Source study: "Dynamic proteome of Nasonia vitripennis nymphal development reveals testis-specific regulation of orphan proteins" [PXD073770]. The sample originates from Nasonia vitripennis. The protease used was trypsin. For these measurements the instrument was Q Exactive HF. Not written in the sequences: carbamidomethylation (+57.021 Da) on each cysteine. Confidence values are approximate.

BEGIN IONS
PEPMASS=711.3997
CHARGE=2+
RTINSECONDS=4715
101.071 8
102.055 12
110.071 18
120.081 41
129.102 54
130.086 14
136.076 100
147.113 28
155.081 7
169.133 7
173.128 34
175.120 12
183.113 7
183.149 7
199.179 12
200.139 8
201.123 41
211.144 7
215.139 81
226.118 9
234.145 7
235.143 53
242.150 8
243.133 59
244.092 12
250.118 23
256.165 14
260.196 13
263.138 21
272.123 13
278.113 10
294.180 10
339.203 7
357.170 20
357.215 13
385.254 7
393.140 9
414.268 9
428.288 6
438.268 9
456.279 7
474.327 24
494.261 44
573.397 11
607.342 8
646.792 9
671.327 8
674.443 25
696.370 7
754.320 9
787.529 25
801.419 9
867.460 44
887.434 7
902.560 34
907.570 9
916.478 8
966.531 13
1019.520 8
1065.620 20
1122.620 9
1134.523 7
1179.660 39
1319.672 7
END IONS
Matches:
- LENYDLTVTLLK 99%
Mods: none
Molecular formula: C65H108N14O21
Calculated mass: 1420.7813 Da
Mass error: +2.5 ppm
Matched intensity: 55%
Backbone bonds with an ion: 9 of 11
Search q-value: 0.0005
Labelled peaks: {"136.076": "imm Y", "215.139": "a2", "243.133": "b2", "129.102": "y1-18", "201.123": "TV internal", "1179.660": "y10", "173.128": "TV-28 internal", "902.560": "y8", "147.113": "y1", "787.529": "y7", "674.443": "y6", "474.327": "y4", "250.118": "NY-28 internal", "1065.620": "y9", "130.086": "y1-17", "260.196": "y2", "102.055": "imm E", "244.092": "EN internal", "573.397": "y5", "278.113": "NY internal", "393.140": "NYD internal", "183.113": "TV-18 internal"}